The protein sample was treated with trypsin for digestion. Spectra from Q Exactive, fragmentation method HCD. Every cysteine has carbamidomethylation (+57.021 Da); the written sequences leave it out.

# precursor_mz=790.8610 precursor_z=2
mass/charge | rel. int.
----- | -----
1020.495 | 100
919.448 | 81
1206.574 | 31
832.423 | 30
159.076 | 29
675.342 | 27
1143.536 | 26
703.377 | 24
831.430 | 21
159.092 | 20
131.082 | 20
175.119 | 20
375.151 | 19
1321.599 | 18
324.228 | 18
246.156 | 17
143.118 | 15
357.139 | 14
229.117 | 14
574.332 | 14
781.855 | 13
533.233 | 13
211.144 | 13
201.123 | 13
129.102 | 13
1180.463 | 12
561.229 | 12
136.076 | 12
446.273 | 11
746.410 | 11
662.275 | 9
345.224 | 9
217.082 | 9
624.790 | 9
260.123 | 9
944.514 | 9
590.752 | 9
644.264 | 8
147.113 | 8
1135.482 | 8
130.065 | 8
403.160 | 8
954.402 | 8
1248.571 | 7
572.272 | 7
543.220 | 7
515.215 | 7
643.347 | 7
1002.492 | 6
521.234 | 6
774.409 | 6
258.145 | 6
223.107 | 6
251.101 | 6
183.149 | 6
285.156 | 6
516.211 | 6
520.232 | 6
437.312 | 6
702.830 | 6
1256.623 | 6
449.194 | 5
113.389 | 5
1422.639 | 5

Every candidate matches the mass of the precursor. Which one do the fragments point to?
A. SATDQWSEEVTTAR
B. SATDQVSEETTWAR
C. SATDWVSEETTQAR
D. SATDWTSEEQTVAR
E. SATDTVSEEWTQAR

D
Matched b and y fragment ions: 8 for A, 8 for B, 10 for C, 17 for D and 8 for E.

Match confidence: secure
Assigned peaks: a2 (131.08), b2 (159.08), immonium W (159.09), y1 (175.12), int(TV) (201.12), int(TD) (217.08), y2 (246.16), b3 (260.12), y3 (345.22), b4-H2O (357.14), b4 (375.15), int(TDW) (403.16), y4 (446.27), a5 (533.23), b5-H2O (543.22), b5 (561.23), y5 (574.33), b6-H2O (644.26), b6 (662.28), y6 (703.38), parent-H2O(2+) (781.86), y7 (832.42), y8 (919.45), y9-H2O (1002.49), y9 (1020.50), y10 (1206.57), y11 (1321.60), y12 (1422.64)